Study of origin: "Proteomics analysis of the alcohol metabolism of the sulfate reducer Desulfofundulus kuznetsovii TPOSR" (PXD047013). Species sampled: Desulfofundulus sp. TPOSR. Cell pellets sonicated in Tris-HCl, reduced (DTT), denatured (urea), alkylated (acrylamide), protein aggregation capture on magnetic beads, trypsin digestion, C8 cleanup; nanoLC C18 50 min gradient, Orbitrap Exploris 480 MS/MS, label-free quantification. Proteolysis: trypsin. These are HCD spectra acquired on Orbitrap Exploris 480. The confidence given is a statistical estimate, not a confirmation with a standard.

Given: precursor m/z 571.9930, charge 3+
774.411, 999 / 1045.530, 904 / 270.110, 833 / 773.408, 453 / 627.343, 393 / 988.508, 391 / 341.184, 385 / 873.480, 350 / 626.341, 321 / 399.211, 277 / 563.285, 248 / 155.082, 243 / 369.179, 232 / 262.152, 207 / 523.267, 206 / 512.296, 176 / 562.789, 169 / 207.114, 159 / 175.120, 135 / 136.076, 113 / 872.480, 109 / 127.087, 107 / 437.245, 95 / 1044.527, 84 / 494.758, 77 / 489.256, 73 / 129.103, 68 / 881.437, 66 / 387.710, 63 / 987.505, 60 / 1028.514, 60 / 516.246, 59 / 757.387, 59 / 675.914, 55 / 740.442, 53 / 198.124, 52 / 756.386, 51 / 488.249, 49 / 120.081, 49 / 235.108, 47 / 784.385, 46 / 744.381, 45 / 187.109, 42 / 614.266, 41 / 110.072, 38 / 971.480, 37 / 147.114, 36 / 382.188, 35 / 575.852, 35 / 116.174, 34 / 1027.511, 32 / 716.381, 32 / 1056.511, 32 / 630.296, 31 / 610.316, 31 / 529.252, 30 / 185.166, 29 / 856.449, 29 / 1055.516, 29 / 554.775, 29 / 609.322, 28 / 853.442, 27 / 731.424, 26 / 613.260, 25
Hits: unknown